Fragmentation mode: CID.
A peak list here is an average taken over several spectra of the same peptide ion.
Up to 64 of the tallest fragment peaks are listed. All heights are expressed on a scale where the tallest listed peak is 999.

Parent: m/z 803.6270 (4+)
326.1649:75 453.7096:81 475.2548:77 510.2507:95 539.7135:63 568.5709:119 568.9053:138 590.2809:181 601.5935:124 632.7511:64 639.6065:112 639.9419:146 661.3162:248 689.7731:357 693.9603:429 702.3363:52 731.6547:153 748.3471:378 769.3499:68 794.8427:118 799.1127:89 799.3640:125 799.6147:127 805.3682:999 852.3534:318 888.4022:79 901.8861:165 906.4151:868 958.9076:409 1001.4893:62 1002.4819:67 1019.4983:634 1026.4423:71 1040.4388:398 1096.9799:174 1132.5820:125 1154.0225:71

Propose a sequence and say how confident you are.
* AHSGDVHC(cam)VDWNPLDVNYILTGSADNSVR (near certain, 99%)

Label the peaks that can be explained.
y8	805.37
y9	906.42
y10	1019.50
b18^3	693.96
b17^2	958.91
b18^2	1040.44
y7	748.35
b12^2	689.77
b15^2	852.35
y6	661.32
y5	590.28
b19^2	1096.98
b16^2	901.89
b19^3	731.65
b17^3 M+1	639.94
b15^3 M+1	568.91
precursor-17^4 M+1	799.61
precursor-17^4	799.36
y11	1132.58
b16^3	601.59
b15^3	568.57
b14^2	794.84
b17^3	639.61
y10^2	510.25
precursor-18^4	799.11
y9^2	453.71
y9-18	888.40
y4	475.25
internal PLD	326.16
b20^3	769.35
y10-18 M+1	1002.48
b11^2	632.75
b10^2	539.71
y10-18	1001.49
internal PLDVNY	702.34